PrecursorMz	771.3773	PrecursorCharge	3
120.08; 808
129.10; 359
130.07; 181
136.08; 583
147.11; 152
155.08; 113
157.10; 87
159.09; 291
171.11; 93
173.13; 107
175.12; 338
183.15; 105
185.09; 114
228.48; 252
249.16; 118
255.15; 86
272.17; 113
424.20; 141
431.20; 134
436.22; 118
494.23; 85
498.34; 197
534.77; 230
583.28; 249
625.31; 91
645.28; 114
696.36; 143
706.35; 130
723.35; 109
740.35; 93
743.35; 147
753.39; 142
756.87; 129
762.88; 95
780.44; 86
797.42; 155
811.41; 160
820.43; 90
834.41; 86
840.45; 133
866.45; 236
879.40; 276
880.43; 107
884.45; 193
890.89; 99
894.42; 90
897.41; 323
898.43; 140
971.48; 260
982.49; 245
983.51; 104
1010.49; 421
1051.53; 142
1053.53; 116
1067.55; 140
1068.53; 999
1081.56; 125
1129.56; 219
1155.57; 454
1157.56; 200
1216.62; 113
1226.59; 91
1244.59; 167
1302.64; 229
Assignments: 175.12 -> y1 +R | 436.22 -> y4 +SSS | 583.28 -> y5 +F | 696.36 -> y6 +L | 797.42 -> y7 +T | 884.45 -> y8 +S | 971.48 -> y9 +S | 1068.53 -> y10 +P | 534.77 -> y10++ | 1155.57 -> y11 +S | 1302.64 -> y12 +F | 723.35 -> b7 | 897.41 -> b9 +SS | 1010.49 -> b10 +L | 1157.56 -> b11 +F | 1244.59 -> b12 +S | 866.45 -> y8-H2O | 879.40 -> b9-H2O | 1226.59 -> b12-H2O | 982.49 -> a10 | 157.10 -> int. SP-CO | 185.09 -> int. SP | 120.08 -> F immonium | 136.08 -> Y immonium
Assignment: YRSASSASSLFSPSSTLFSSSR, 99%
Elemental formula: C99H154N28O36 | Theoretical neutral mass: 2311.1081 Da | Precursor error: +0.9 ppm | Cleavages seen: 12 of 21 | Protein's organism: Homo sapiens | Precursor neutral mass: 2311.110 Da

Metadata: The sample comes from Homo sapiens. Proteins were digested with trypsin. Fragmentation was carried out by HCD, with Orbitrap Exploris 480 as the instrument.